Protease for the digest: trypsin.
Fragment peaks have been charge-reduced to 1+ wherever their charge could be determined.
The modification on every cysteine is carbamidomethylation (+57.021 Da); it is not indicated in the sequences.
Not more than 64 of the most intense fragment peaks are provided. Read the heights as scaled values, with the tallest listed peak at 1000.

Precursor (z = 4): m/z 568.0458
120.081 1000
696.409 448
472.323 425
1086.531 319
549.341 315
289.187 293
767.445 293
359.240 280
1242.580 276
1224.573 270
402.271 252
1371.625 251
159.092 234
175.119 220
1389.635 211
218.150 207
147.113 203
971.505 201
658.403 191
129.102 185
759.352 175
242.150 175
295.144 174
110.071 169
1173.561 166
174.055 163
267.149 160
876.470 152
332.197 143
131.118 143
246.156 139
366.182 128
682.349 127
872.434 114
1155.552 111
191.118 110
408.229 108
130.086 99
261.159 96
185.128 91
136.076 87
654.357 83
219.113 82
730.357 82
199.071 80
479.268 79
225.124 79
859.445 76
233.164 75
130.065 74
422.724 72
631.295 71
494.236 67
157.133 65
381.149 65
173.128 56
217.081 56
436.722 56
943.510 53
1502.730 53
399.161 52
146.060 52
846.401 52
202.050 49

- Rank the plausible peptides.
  {"LQDGAHHIVDSSELAFFLAAK": "99%"}

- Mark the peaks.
  110.071: imm(H)
120.081: imm(F)
129.102: y1-H2O
130.086: y1-NH3
147.113: y1
157.133: internal LA-CO
185.128: internal LA
191.118: internal AF-CO
199.071: internal SE-H2O
217.081: internal SE
218.150: y2
219.113: internal AF
225.124: b2-NH3
233.164: internal FL-CO
242.150: b2
261.159: internal FL
267.149: internal FF-CO
289.187: y3
295.144: internal FF
332.197: internal LAF
366.182: internal AFF
381.149: internal DGAH
402.271: y4
408.229: internal FFL
436.722: b8^2+
479.268: internal LAFF
549.341: y5
696.409: y6
759.352: b7
767.445: y7
872.434: b8
943.510: a9
971.505: b9
1086.531: b10
1155.552: b11-H2O
1173.561: b11
1242.580: b12-H2O
1371.625: b13-H2O
1389.635: b13
1502.730: b14

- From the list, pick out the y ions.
  y1, y2, y3, y4, y5, y6 and y7.

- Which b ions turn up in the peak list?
  b2, b7, b8, b9, b10, b11, b13 and b14.

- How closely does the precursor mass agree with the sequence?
  Error +0.1 ppm vs. calculated m/z 568.0457.

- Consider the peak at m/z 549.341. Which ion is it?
  The ion y5 gives the peak at m/z 549.341; it corresponds to the last 5 residues (FLAAK), charge 1+.